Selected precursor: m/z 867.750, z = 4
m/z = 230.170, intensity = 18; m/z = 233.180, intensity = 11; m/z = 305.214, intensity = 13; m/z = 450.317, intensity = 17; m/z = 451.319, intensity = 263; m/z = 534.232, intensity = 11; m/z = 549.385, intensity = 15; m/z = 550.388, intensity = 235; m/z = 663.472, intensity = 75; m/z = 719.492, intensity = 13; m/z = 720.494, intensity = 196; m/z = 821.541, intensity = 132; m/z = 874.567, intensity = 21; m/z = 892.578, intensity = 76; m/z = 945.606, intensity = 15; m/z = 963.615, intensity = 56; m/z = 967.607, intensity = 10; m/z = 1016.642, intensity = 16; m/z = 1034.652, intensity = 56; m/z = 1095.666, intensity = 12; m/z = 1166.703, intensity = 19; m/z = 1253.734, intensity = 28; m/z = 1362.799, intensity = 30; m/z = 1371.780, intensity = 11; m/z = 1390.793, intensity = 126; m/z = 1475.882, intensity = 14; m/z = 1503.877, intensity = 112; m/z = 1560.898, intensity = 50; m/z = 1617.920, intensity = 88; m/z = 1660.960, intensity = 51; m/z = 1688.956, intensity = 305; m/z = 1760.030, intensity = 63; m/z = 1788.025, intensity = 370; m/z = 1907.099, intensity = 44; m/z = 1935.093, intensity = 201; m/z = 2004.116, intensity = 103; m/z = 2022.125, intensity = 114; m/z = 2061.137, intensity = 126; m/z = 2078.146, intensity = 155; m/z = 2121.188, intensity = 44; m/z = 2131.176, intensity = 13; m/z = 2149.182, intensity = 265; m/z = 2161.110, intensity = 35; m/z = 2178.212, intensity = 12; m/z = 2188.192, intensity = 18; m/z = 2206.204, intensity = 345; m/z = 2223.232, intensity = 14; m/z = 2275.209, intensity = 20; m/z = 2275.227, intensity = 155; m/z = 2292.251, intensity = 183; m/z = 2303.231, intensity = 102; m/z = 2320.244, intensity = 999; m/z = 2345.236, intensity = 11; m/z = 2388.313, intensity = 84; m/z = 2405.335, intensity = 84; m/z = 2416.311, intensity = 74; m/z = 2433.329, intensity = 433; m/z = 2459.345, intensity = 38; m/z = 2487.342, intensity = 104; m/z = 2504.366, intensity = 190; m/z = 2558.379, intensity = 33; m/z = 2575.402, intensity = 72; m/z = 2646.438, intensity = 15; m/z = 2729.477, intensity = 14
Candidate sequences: {"[TMTpro]-TK[TMTpro]EQASHLGGAVFSGAGNIAAATGLVK[TMTpro]": 0.99}
PTMs: a TMTpro tag on the N-terminus, a TMTpro tag on K2 and a TMTpro tag on K27
Molecular formula: C135[13C]21H258N36[15N]6O45
Calculated monoisotopic mass: 3466.9718 Da
Share of listed intensity explained: 50%
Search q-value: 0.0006
Stretches of unproven order: T1-E3, G15-I19
Annotated peaks: [(305.214, "cleaved tag"), (451.319, "y1"), (550.388, "y2"), (663.472, "y3"), (720.494, "y4"), (821.541, "y5"), (874.567, "y6-H2O"), (892.578, "y6"), (945.606, "y7-H2O"), (963.615, "y7"), (967.607, "b3"), (1016.642, "y8-H2O"), (1034.652, "y8"), (1095.666, "b4"), (1166.703, "b5"), (1253.734, "b6"), (1362.799, "a7"), (1390.793, "b7"), (1475.882, "a8"), (1503.877, "b8"), (1560.898, "b9"), (1617.920, "b10"), (1660.960, "a11"), (1688.956, "b11"), (1760.030, "a12"), (1788.025, "b12"), (1907.099, "a13"), (1935.093, "b13"), (2004.116, "b14-H2O"), (2022.125, "b14"), (2061.137, "b15-H2O"), (2303.231, "b18-H2O"), (2416.311, "b19-H2O"), (2487.342, "b20-H2O"), (2558.379, "b21-H2O")]

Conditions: The sample is from Rattus norvegicus. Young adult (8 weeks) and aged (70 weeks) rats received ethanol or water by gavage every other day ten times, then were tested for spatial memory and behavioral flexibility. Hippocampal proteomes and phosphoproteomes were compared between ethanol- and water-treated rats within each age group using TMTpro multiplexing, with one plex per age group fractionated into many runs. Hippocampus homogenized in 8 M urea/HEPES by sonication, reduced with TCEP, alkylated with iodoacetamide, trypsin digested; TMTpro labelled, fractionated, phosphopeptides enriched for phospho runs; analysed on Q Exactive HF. The peptides result from digestion with trypsin. Spectra from Q Exactive HF.